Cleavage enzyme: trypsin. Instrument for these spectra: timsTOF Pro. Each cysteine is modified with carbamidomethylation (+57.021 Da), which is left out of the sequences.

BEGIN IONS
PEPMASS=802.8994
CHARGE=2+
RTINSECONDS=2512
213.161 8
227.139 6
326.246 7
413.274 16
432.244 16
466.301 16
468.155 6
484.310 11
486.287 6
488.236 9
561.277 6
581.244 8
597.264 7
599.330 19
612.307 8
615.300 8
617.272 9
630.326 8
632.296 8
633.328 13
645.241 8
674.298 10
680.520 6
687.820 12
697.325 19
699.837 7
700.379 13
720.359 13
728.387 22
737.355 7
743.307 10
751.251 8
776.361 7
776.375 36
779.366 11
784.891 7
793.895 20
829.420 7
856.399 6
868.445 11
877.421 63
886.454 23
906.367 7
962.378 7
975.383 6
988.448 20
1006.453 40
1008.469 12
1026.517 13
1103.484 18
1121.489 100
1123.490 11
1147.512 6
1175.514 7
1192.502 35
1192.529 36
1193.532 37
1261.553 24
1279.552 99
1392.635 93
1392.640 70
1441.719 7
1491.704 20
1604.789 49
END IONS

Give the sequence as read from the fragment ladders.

The precursor appears at m/z 802.8994 with charge 2+; its neutral mass is 1603.784 Da.

y ions, from the C-terminus, starting at water plus a proton (19.018):
y(n) 432.244: +413.226 = unidentified residues
y(n) 561.277: +129.033 = E
y(n) 776.375: +215.098 = possibly N + T, or Q + S
y(n) 877.421: +101.046 = T
y(n) 1006.453: +129.032 = E
y(n) 1121.489: +115.036 = D
y(n) 1192.529: +71.040 = A
y(n) 1279.552: +87.023 = S
y(n) 1392.640: +113.088 = L/I
y(n) 1491.704: +99.064 = V
Spacing between the final y ion and MH+: 113.09 = L/I

Here is the b series, read from the N-terminus and starting from a proton (1.007):
b2 213.161: +212.154 = possibly L/I + V
b3 326.246: +113.085 = L/I
b4 413.274: +87.028 = S
b5 484.310: +71.036 = A
b6 599.330: +115.020 = D
b7 728.387: +129.057 = E
b8 829.420: +101.033 = T
b9 886.454: +57.034 = G

Between the cleavages of b 886.454 and y 561.277, by the precursor mass: 158.07 = possibly A + S, or G + T

That gives LVLSADETG[gap 158.07]E[gap 413.226]; these steps do not settle the rest. Any L could be I.

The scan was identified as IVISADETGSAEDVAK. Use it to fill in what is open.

Gap 158.07 -> SA (158.069)
Gap 413.226 -> DVAK (413.227)
The whole peptide comes to 1603.794 Da, against 1603.784 measured.

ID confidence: 99%
Fragment matches: {"y4": 432.24, "y5": 561.28, "y8": 776.38, "y9": 877.42, "y10": 1006.45, "y11": 1121.49, "y12": 1192.53, "y13": 1279.55, "y14": 1392.64, "y15": 1491.70, "b2": 213.16, "b3": 326.25, "b4": 413.27, "b5": 484.31, "b6": 599.33, "b7": 728.39, "b8": 829.42, "b9": 886.45, "y6-NH3": 615.30, "y10-H2O": 988.45, "y11-H2O": 1103.48, "y12-NH3": 1175.51, "y13-H2O": 1261.55, "y14-H2O 2+": 687.82, "y15-H2O 2+": 737.36, "b5-H2O": 466.30, "b9-H2O": 868.45, "b11-H2O": 1026.52, "a7": 700.38, "precursor-H2O 2+": 793.90, "precursor": 1604.79, "y12 isotope": 1193.53}